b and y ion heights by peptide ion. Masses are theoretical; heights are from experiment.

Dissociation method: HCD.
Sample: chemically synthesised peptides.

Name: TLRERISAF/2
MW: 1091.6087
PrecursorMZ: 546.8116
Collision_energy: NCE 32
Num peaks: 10
166.086 100 y1
215.139 13 b2
237.123 36 y2
371.240 14 b3
428.754 20 b7(2+)
439.746 16 y7(2+)
464.272 23 b8(2+)
496.288 15 y8(2+)
593.341 16 y5
722.383 36 y6

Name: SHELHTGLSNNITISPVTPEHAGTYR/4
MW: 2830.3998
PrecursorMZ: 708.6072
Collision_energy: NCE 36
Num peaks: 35
175.119 5 y1
225.098 34 b2
338.182 1 y2
352.677 16 y6(2+)
353.169 5 b6(2+)
354.141 17 b3
381.680 9 b7(2+)
417.199 5 y7(2+)
438.222 7 b8(2+)
439.230 2 y3
465.725 24 y8(2+)
467.225 10 b4
481.738 8 b9(2+)
496.251 15 y4
516.249 30 y9(2+)
538.760 17 b10(2+)
565.783 2 y10(2+)
567.289 21 y5
595.781 40 b11(2+)
604.284 12 b5
614.309 21 y11(2+)
652.323 8 b12(2+)
657.826 16 y12(2+)
704.347 25 y6
705.331 14 b6
762.353 6 b7
833.390 7 y7
875.437 11 b8
930.443 100 y8
1031.490 35 y9
1076.512 9 b10
1130.559 10 y10
1190.555 11 b11
1227.612 26 y11
1314.644 14 y12

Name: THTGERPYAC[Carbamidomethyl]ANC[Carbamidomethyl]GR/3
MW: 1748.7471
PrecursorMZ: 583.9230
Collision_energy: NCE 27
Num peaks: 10
239.114 25 b2
340.162 3 b3
534.721 1 y9(2+)
577.251 3 y5
612.772 2 y10(2+)
677.293 1 y11(2+)
705.804 21 y12(2+)
756.328 100 y13(2+)
824.857 1 y14(2+)
1068.435 2 y9

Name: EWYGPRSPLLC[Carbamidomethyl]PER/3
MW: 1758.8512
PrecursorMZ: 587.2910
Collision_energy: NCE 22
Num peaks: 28
175.119 3 y1
281.126 13 y4(2+)
304.162 1 y2
316.129 15 b2
337.668 14 y5(2+)
401.214 50 y3
438.704 1 b7(2+)
442.737 8 y7(2+)
479.193 1 b3
486.253 1 y8(2+)
487.230 1 b8(2+)
536.214 1 b4
543.772 1 b9(2+)
561.245 57 y4
564.303 2 y9(2+)
600.314 3 b10(2+)
612.830 42 y10(2+)
641.340 92 y11(2+)
674.329 40 y5
680.329 3 b11(2+)
722.872 100 y12(2+)
787.413 4 y6
815.912 2 y13(2+)
876.400 1 b7
884.466 6 y7
971.498 1 y8
1086.537 2 b9
1199.621 1 b10

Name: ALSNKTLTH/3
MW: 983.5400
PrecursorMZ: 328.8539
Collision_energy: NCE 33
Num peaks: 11
156.077 100 y1
185.128 8 b2
257.124 35 y2
300.179 2 y5(2+)
357.201 1 y6(2+)
370.208 12 y3
400.717 5 y7(2+)
471.256 19 y4
599.351 9 y5
713.394 2 y6
800.426 2 y7

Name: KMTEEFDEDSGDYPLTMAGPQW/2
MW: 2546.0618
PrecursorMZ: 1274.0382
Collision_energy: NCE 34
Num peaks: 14
205.097 8 y1
333.156 14 y2
430.208 100 y3
487.230 47 y4
558.267 16 y5
619.276 7 b5
689.308 9 y6
766.344 10 b6
881.371 18 b7
1000.492 16 y9
1010.414 10 b8
1125.440 17 b9
1384.521 14 b12
1547.584 9 b13

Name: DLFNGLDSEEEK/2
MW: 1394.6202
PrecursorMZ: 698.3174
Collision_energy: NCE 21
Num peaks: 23
147.113 8 y1
229.118 82 b2
276.155 10 y2
376.187 39 b3
405.198 8 y3
490.230 15 b4
510.728 4 y9(2+)
534.241 5 y4
547.251 13 b5
584.262 100 y10(2+)
621.273 19 y5
640.804 4 y11(2+)
660.335 10 b6
736.300 55 y6
775.362 4 b7
849.384 17 y7
862.394 1 b8
906.405 60 y8
991.437 1 b9
1020.448 77 y9
1120.479 2 b10
1167.516 37 y10
1249.522 2 b11

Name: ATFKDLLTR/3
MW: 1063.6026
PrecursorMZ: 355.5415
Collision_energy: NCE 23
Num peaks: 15
173.092 18 b2
175.119 6 y1
195.129 5 y3(2+)
276.167 67 y2
282.145 1 b5(2+)
373.232 26 y6(2+)
389.251 34 y3
446.766 100 y7(2+)
448.255 1 b4
497.290 76 y8(2+)
502.335 7 y4
563.282 13 b5
617.362 58 y5
676.366 26 b6
745.457 18 y6

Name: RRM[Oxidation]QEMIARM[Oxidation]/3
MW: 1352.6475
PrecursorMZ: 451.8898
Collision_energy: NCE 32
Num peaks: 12
157.108 32 b2(2+)
166.053 75 y1
230.626 15 b3(2+)
322.154 12 y2
359.177 21 b5(2+)
393.191 100 y3
424.697 31 b6(2+)
460.245 15 b3
481.239 39 b7(2+)
506.276 96 y4
516.758 47 b8(2+)
637.316 68 y5

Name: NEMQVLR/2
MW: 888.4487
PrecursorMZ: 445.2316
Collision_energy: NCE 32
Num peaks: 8
175.119 32 y1
244.093 28 b2
288.203 27 y2
375.133 7 b3
387.271 30 y3
515.330 66 y4
646.370 100 y5
775.413 12 y6

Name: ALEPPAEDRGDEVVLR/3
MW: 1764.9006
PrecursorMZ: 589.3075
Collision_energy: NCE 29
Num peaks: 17
175.119 3 y1
185.128 18 b2
288.203 1 y2
314.171 2 b3
387.271 1 y3
472.270 4 y8(2+)
486.340 2 y4
529.783 5 y9(2+)
594.304 4 y10(2+)
615.382 4 y5
629.823 10 y11(2+)
678.349 52 y12(2+)
726.876 100 y13(2+)
787.431 1 y7
791.397 23 y14(2+)
847.939 1 y15(2+)
943.532 1 y8

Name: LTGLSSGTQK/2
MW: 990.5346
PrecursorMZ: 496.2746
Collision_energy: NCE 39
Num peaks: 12
147.113 22 y1
215.139 44 b2
272.160 17 b3
275.171 23 y2
360.698 4 y7(2+)
376.219 19 y3
433.241 30 y4
520.273 46 y5
607.305 100 y6
720.389 20 y7
777.410 99 y8
878.458 45 y9

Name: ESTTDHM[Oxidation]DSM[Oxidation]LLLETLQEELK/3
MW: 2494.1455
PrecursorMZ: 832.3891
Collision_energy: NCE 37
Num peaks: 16
147.113 77 y1
217.082 22 b2
260.197 52 y2
389.239 31 y3
518.282 79 y4
534.204 36 b5
584.200 55 b10(2+)
646.341 57 y5
759.425 66 y6
860.472 100 y7
933.325 28 b8
989.515 74 y8
1102.599 91 y9
1167.393 50 b10
1215.683 39 y10
1280.477 43 b11

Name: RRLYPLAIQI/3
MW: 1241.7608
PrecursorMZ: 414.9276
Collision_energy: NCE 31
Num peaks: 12
132.102 18 y1
260.160 1 y2
295.182 5 b4(2+)
343.708 7 b5(2+)
400.250 42 b6(2+)
435.769 100 b7(2+)
492.311 20 b8(2+)
556.340 9 b9(2+)
686.410 2 b5
799.494 7 b6
870.531 17 b7
983.615 3 b8